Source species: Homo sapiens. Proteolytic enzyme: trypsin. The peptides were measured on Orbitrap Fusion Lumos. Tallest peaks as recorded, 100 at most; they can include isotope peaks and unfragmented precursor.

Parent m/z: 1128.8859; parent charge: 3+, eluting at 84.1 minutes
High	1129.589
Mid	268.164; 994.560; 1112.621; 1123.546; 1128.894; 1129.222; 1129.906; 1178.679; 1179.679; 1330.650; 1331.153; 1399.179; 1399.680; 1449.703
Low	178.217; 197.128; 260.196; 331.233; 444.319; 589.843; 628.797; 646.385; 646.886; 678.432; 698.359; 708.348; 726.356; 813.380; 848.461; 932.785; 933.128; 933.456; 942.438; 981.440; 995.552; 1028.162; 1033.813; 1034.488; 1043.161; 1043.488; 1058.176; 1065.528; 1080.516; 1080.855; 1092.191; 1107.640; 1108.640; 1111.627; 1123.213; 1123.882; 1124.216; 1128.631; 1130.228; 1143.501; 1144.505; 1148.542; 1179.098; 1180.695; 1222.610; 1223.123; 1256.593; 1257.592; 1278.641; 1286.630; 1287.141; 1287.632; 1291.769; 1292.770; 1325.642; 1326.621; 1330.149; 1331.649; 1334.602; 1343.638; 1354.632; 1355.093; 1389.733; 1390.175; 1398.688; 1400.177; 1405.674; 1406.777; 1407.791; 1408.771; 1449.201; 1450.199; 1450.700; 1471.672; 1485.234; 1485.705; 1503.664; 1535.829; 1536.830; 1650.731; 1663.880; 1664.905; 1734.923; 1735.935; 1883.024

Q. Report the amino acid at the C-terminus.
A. K = lysine.

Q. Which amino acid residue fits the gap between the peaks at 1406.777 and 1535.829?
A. The spacing comes out at 129.052. That corresponds to glutamate (E), residue mass 129.043.

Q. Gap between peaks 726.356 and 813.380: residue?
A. The peaks are 87.024 apart, matching serine (S) with residue mass 87.032.

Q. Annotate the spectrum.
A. y2 (260.196), y3 (331.233), y4 (444.319), y6 (678.432), y8 (994.560), y9 (1107.640), y10 (1178.679), y10^2+ (589.843), y11 (1291.769), y11^2+ (646.385), y12 (1406.777), y13 (1535.829), y14 (1663.880), y15 (1734.923), y22^2+ (1286.630), y23^2+ (1330.149), y24^2+ (1398.688), y25^2+ (1449.201), b7 (726.356), b8 (813.380), b9 (942.438), b11 (1143.501), b12 (1256.593), b12^2+ (628.797), b13 (1343.638), b14 (1503.664), b15 (1650.731), y24-17^2+ (1390.175), b2-18 (197.128), b3-18 (268.164), b7-18 (708.348), a7 (698.359), precursor-17^3+ (1123.213), y11^2+ isotope (646.886), y9 isotope (1108.640), precursor-17^3+ isotope (1123.546), precursor-17^3+ 2nd isotope (1123.882), precursor-17^3+ 3rd isotope (1124.216), b11 isotope (1144.505), y10 isotope (1179.679), b12 isotope (1257.592), y22^2+ isotope (1287.141), y22^2+ 2nd isotope (1287.632), y11 isotope (1292.770), y23^2+ isotope (1330.650), y23^2+ 2nd isotope (1331.153), y23^2+ 3rd isotope (1331.649), y24^2+ isotope (1399.179), y24^2+ 2nd isotope (1399.680), y24^2+ 3rd isotope (1400.177), y12 isotope (1407.791), y25^2+ isotope (1449.703), y25^2+ 2nd isotope (1450.199), y25^2+ 3rd isotope (1450.700), y13 isotope (1536.830), y15 isotope (1735.935)

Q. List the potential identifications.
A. LTAMATHSESNLSC[Carbamidomethyl]FAQEDIAIC[Carbamidomethyl]RPHLAIK, probability 99%